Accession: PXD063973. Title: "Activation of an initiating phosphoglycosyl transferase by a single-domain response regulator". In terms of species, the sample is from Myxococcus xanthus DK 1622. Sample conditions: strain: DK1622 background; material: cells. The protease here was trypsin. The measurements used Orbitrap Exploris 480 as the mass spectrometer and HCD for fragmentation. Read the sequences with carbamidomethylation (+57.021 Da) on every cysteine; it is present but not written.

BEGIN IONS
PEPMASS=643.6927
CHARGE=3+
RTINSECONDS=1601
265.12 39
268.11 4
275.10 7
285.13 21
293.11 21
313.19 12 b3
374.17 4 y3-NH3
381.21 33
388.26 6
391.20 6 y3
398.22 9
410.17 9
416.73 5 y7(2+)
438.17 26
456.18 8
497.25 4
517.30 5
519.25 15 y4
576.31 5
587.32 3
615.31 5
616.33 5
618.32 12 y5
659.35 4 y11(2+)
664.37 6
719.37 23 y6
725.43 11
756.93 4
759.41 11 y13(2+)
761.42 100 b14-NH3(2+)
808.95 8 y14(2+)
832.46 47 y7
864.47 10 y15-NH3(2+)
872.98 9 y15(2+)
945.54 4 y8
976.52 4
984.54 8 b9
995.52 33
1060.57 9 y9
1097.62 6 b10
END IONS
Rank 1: AIQVTVEKDILTVQSER, probability 0.99
Modified residues: none | Calculated mass: 1928.0579 Da | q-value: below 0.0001 | Source protein: Heat shock protein, HSP20 family (MXAN_1092, Q1DDC1) | Position in protein: 65-81 | Protein's organism: Myxococcus xanthus | Order not fixed by the main ion series: A1-I2, T5-V6, E7-K8, S15-R17
Likely also present: EYYAPFEAGLK (2+, m/z 644.32): 293.11 (b2), 388.26 (y4), 456.18 (b3), 517.30 (y5), 995.52 (y9)